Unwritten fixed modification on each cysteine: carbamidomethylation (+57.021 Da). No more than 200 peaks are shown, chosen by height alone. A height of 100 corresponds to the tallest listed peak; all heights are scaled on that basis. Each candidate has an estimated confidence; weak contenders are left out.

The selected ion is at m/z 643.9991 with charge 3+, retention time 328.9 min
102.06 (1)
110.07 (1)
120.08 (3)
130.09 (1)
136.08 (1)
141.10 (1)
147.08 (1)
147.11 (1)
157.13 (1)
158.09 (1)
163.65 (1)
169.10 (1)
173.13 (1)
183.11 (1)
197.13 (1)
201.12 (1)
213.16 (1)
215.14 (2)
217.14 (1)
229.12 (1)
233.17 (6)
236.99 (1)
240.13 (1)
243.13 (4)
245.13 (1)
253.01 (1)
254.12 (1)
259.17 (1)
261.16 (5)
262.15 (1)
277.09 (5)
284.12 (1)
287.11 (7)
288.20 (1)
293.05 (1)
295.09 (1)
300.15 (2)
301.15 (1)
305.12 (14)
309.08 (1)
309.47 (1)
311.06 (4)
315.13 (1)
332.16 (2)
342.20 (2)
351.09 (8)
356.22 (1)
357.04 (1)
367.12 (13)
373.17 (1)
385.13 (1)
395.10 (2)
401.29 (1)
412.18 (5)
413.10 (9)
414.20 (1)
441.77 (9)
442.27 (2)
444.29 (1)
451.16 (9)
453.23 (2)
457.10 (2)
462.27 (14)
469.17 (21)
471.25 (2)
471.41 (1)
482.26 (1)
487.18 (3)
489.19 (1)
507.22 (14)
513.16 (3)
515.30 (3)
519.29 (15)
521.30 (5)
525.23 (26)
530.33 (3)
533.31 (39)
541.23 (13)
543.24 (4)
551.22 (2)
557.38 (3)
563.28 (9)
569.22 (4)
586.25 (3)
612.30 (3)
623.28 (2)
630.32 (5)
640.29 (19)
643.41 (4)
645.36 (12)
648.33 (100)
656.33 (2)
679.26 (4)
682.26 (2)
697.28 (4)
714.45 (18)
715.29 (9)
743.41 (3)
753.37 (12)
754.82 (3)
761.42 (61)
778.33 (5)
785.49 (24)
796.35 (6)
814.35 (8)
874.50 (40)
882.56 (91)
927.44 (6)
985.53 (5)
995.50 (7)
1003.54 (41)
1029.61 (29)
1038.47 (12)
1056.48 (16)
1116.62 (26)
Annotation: Imm-E 102.06, a2 147.08, y1-NH3 158.09, internal-LS-CO 173.13, internal-LS-H2O 183.11, internal-LS 201.12, internal-VL 213.16, internal-LE-CO 215.14, internal-EV 229.12, internal-LE 243.13, y2-NH3 245.13, b3-H2O 254.12, y2 262.15, internal-PEG 284.12, internal-LDA 300.15, internal-EGQ 315.13, y3-NH3 332.16, internal-EVL 342.20, internal-LEL 356.22, internal-PEGQ 412.18, internal-GQEV 414.20, y4 462.27, internal-EVLE 471.25, y5 533.31, internal-PEGQE 541.23, b6-NH3 569.22, b6 586.25, y6-H2O 630.32, internal-PEGQEV 640.29, y6 648.33, b7-H2O 697.28, b7 715.29, y7-H2O 743.41, y7 761.42, b8-H2O 796.35, b8 814.35, y8 874.50, b9 927.44, y9-H2O 985.53, y9 1003.54, b10-H2O 1038.47, b10 1056.48, y10 1116.62
Candidates, best first: {"SSPEGQEVLELLDALSSR": "99%"}
Share of listed intensity explained: 51% | Cleavages seen: 10 of 17 | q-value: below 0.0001 | From protein: Putative activating signal cointegrator 1 complex subunit 3 family 1 ASCC3L1 (BN1205_063760, A0A125YK31) | Residues: 354-371 | Protein's organism: Toxoplasma gondii | Measured neutral mass: 1928.975 Da | Order taken from the database: S1-Q6, L15-S16, S17-R18

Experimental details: Species in the dataset: Homo sapiens and Toxoplasma gondii RH. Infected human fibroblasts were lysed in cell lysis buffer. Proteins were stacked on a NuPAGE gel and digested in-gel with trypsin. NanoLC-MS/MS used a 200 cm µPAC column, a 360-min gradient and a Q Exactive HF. Conditions of this sample: strain: RH AP2XII-1 mAID / AP2XI-2 mAID; material: infected human foreskin fibroblast cells; genotype: AP2XII-1 and AP2XI-2 conditional double knockdown (auxin-inducible degron); treatment: indole-3-acetic acid (AP2 depletion); time: 48 h; medium: DMEM with 10% fetal bovine serum. For digestion, trypsin was used. The instrument in this experiment was Q Exactive HF.